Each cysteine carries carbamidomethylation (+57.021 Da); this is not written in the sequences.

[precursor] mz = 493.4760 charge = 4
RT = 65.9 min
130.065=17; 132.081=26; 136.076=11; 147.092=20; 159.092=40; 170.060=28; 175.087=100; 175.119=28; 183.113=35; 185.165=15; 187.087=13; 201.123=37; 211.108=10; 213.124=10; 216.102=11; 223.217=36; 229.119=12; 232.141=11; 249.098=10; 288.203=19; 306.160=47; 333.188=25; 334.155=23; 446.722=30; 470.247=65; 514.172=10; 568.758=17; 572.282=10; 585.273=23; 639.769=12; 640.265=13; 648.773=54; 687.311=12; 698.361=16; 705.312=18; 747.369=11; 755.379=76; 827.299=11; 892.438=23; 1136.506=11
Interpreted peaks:
| m/z | ion |
|---|---|
| 175.119 | y1 +R |
| 232.141 | y2 +G |
| 333.188 | y3 +T |
| 470.247 | y4 +H |
| 585.273 | y5 +D |
| 698.361 | y6 +I |
| 755.379 | y7 +G |
| 892.438 | y8 +H |
| 446.722 | y8(2+) |
| 1136.506 | y10 +DE |
| 568.758 | y10(2+) |
| 648.773 | y11(2+) +C |
| 705.312 | y12(2+) +I |
| 334.155 | b2 +FW |
| 639.769 | y11-18(2+) |
| 640.265 | y11-17(2+) |
| 306.160 | a2 |
| 201.123 | int(EV-28) |
| 211.108 | int(EV-18) |
| 229.119 | int(EV) |
| 159.092 | imm(W) |
Top hit: FWEVICDEHGIDHTGR (0.99)
Mods: only the fixed ones | Theoretical neutral mass: 1969.8741 Da | Precursor mass error: +0.4 ppm | Matched intensity: 59% | Bond coverage: 12 of 15 | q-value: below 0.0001 | Protein match: Tubulin beta chain (KK1_026095, A0A151SB65) | Position in protein: 20-35

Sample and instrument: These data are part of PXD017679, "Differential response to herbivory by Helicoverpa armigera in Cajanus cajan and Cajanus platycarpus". Derived from Cajanus cajan. Experimental condition: material: leaf. Enzymatic digestion was performed using trypsin. Run on Q Exactive HF.